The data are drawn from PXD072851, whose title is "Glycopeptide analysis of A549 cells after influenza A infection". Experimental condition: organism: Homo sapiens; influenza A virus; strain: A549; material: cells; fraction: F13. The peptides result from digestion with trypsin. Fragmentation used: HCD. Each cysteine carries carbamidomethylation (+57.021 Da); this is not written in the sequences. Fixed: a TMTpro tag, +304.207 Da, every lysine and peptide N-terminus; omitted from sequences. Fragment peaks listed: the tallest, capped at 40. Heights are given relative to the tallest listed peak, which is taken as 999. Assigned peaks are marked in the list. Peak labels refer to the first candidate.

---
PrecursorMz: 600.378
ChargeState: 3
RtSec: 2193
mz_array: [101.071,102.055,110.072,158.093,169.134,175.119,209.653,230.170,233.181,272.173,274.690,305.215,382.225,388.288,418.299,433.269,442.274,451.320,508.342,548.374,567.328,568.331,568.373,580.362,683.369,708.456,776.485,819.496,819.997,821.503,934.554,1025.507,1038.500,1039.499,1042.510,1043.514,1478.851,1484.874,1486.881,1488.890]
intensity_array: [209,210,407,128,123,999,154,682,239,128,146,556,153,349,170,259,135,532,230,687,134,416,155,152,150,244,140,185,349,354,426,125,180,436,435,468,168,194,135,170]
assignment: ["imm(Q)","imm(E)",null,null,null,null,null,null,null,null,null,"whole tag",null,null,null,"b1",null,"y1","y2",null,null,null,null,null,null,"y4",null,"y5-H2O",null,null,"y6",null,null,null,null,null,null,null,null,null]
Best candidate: QKPESLGK [near certain, 99%]
Molecular formula: C62[13C]21H142N14[15N]6O22
Monoisotopic mass: 1798.1134 Da
Matched intensity: 25%
Bond coverage: 5 of 7
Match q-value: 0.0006
Protein's organism: Homo sapiens